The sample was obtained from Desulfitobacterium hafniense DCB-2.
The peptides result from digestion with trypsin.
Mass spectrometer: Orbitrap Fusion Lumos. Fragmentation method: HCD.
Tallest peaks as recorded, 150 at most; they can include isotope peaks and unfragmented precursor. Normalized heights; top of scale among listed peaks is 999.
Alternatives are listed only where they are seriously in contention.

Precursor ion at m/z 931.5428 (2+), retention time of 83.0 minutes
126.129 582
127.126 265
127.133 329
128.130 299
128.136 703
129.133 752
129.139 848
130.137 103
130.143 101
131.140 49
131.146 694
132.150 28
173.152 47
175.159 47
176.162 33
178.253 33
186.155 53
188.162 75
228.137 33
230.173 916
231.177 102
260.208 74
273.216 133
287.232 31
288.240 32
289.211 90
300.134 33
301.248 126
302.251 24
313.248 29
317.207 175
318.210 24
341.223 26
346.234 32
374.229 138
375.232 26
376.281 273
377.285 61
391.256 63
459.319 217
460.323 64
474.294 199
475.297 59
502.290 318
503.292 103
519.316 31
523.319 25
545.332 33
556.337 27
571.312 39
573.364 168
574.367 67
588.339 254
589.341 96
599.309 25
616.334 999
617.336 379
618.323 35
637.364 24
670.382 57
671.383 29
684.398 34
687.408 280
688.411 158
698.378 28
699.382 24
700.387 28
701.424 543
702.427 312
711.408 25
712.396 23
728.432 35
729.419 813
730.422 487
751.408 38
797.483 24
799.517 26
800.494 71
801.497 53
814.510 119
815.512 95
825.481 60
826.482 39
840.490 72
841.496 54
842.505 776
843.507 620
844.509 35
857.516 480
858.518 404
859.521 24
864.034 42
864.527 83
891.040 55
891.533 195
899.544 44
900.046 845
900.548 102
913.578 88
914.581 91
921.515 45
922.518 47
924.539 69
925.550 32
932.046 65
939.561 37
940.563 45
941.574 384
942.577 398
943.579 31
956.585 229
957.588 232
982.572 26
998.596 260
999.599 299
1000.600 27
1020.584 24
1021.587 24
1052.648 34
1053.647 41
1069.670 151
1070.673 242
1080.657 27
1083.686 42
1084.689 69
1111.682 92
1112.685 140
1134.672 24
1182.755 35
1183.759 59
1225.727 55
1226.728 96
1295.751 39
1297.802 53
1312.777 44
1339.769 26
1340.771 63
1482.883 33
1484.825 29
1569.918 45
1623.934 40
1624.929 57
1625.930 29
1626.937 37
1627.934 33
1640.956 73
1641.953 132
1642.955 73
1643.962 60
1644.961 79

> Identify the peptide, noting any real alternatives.
[+229.1629]-SGQNILVGINNM[+15.9949]K[+229.1629]
Probability: 0.99

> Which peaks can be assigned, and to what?
126.129 [tag reporter] | 127.126 [tag reporter] | 127.133 [tag reporter] | 128.130 [tag reporter] | 128.136 [tag reporter] | 129.133 [tag reporter] | 129.139 [tag reporter] | 130.137 [tag reporter] | 130.143 [tag reporter] | 131.140 [tag reporter] | 131.146 [tag reporter] | 132.150 [tag reporter isotope] | 230.173 [intact tag] | 231.177 [intact tag isotope] | 289.211 [a1] | 300.134 [internal-GQN] | 317.207 [b1] | 318.210 [b1 isotope] | 341.223 [internal-NIL] | 346.234 [a2] | 374.229 [b2] | 375.232 [b2 isotope] | 376.281 [y1] | 377.285 [y1 isotope] | 459.319 [y2-CH4SO] | 460.323 [y2-CH4SO isotope] | 474.294 [a3] | 475.297 [a3 isotope] | 502.290 [b3] | 503.292 [b3 isotope] | 523.319 [y2] | 573.364 [y3-CH4SO] | 574.367 [y3-CH4SO isotope] | 588.339 [a4] | 589.341 [a4 isotope] | 599.309 [b4-NH3] | 616.334 [b4] | 617.336 [b4 isotope] | 637.364 [y3] | 687.408 [y4-CH4SO] | 688.411 [y4-CH4SO isotope] | 701.424 [a5] | 702.427 [a5 isotope] | 711.408 [b5-H2O] | 712.396 [b5-NH3] | 729.419 [b5] | 730.422 [b5 isotope] | 751.408 [y4] | 800.494 [y5-CH4SO] | 801.497 [y5-CH4SO isotope] | 814.510 [a6] | 815.512 [a6 isotope] | 825.481 [b6-NH3] | 826.482 [b6-NH3 isotope] | 842.505 [b6] | 843.507 [b6 isotope] | 844.509 [b6 2nd isotope] | 857.516 [y6-CH4SO] | 858.518 [y6-CH4SO isotope] | 859.521 [y6-CH4SO 2nd isotope] | 899.544 [prec-CH4SO^2] | 913.578 [a7] | 914.581 [a7 isotope] | 921.515 [y6] | 922.518 [y6 isotope] | 924.539 [b7-NH3] | 925.550 [b7-NH3 isotope] | 941.574 [b7] | 942.577 [b7 isotope] | 943.579 [b7 2nd isotope] | 956.585 [y7-CH4SO] | 957.588 [y7-CH4SO isotope] | 998.596 [b8] | 999.599 [b8 isotope] | 1000.600 [b8 2nd isotope] | 1020.584 [y7] | 1021.587 [y7 isotope] | 1069.670 [y8-CH4SO] | 1083.686 [a9] | 1111.682 [b9] | 1182.755 [y9-CH4SO] | 1225.727 [b10] | 1339.769 [b11]